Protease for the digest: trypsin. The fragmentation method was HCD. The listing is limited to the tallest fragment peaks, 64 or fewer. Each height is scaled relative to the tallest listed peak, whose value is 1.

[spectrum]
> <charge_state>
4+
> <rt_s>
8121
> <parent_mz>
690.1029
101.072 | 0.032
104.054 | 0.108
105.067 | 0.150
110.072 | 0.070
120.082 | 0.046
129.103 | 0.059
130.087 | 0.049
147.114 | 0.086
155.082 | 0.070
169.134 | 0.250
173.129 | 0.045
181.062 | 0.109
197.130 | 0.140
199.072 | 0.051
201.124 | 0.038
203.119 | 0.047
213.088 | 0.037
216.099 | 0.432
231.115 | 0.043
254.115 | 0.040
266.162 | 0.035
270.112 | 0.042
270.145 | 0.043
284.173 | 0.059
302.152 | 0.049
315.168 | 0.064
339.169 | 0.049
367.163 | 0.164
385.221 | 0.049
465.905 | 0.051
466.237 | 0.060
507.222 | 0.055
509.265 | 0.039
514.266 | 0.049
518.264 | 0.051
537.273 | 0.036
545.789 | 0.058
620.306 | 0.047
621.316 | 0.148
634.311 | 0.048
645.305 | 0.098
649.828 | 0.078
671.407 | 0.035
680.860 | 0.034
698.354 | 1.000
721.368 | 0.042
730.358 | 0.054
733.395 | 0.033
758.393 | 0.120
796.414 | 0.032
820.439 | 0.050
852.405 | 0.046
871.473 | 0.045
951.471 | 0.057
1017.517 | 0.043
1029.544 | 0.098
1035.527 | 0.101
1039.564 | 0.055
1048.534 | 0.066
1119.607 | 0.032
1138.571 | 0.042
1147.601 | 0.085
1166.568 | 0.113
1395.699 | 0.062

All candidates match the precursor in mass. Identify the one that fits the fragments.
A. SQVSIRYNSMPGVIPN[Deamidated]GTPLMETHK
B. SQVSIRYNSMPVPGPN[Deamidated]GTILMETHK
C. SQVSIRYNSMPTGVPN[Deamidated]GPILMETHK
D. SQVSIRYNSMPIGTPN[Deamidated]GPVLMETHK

The peptide is SQVSIRYNSMPVPGPN[Deamidated]GTILMETHK (B). Matched b and y fragment ions: 12 for A, 19 for B, 13 for C and 12 for D.

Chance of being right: 99%
Annotation:
  698.354 y13²⁺
  216.099 b2
  169.134 int PV-CO
  367.163 int PGPN[Deamidated]
  621.316 y11²⁺
  197.130 int PV
  758.393 y6
  1166.568 b10
  104.054 Imm-M
  1035.527 b9
  645.305 y5
  1029.544 y9
  147.114 y1
  649.828 y12²⁺
  110.072 Imm-H
  155.082 int PG
  1048.534 b20-NH3²⁺
  315.168 b3
  1395.699 y13
  466.237 b8-NH3²⁺
  129.103 y1-H2O
  284.173 y2
  518.264 b9²⁺
  465.905 y13³⁺
  199.072 b2-NH3
  130.087 y1-NH3
  514.266 y4
  385.221 y3
  871.473 y7
  173.129 int SI-CO
  1017.517 b9-H2O
  1138.571 a10
  270.112 int GPN[Deamidated]
  721.368 b13-H2O²⁺
  509.265 b9-H2O²⁺
  201.124 int SI
  213.088 int PN[Deamidated]
  266.162 y2-H2O
  796.414 y15²⁺
  101.072 Imm-Q